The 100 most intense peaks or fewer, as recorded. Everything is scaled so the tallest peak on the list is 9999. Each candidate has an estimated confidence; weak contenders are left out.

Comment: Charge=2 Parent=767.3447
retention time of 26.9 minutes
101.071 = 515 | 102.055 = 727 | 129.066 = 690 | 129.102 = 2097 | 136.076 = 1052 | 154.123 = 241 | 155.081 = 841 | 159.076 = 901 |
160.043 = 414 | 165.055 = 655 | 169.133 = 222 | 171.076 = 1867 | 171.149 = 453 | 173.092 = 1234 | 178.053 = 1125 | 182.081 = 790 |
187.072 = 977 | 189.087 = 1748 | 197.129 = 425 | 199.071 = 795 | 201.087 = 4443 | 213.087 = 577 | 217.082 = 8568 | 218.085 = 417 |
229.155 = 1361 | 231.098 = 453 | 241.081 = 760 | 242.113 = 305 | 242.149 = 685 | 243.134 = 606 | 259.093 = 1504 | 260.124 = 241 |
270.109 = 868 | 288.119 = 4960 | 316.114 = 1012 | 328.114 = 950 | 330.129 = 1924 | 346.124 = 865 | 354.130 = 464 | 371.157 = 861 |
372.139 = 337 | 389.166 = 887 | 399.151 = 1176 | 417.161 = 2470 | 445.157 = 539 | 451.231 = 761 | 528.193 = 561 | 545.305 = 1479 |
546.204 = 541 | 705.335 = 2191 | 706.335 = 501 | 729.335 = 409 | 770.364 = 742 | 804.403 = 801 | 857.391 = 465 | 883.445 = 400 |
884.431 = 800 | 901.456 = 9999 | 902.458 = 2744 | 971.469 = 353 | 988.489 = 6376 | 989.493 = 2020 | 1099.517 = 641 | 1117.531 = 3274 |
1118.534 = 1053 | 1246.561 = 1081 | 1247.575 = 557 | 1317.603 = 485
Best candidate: TDAEESPVC(cam)REQL - 0.99
Elemental formula: C61H100N18O26S; Explained intensity: 82%; Bonds covered: 8 of 12; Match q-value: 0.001; Residues whose order the peaks leave open: T1-D2, R10-L13
Fragment matches: y4 = 545.31, y5 = 705.34, y6 = 804.40, y7 = 901.46, y7++ = 451.23, y8 = 988.49, y9 = 1117.53, y11 = 1317.60, b2 = 217.08, b3 = 288.12, b4 = 417.16, b5 = 546.20, y2-H2O = 242.15, y2-NH3 = 243.13, y7-H2O = 883.45, y7-NH3 = 884.43, y8-NH3 = 971.47, y9-H2O = 1099.52, b2-H2O = 199.07, b3-H2O = 270.11, b4-H2O = 399.15, b5-H2O = 528.19, a2 = 189.09, a3 = 260.12, a4 = 389.17, DA-CO internal = 159.08, PV-CO internal = 169.13, AE-CO internal = 173.09, DA internal = 187.07, PV internal = 197.13, AE internal = 201.09, EE-CO internal = 231.10, EE-H2O internal = 241.08, EE internal = 259.09, DAE internal = 316.11, EES-H2O internal = 328.11, AEE internal = 330.13, EES internal = 346.12, DAEE internal = 445.16, PVC(cam)REQ internal = 770.36, imm. Q = 101.07, imm. E = 102.06, b2 iso1 = 218.09, y5 iso1 = 706.34, y7 iso1 = 902.46, y8 iso1 = 989.49, y9 iso1 = 1118.53

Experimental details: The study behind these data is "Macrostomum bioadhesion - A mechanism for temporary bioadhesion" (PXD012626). Sample source (organism): Macrostomum lignano. Recorded for this sample: strain: DV1; material: adhesive footprints. Proteins were proteolysed with chymotrypsin. MS instrument: Q Exactive | fragmentation: HCD.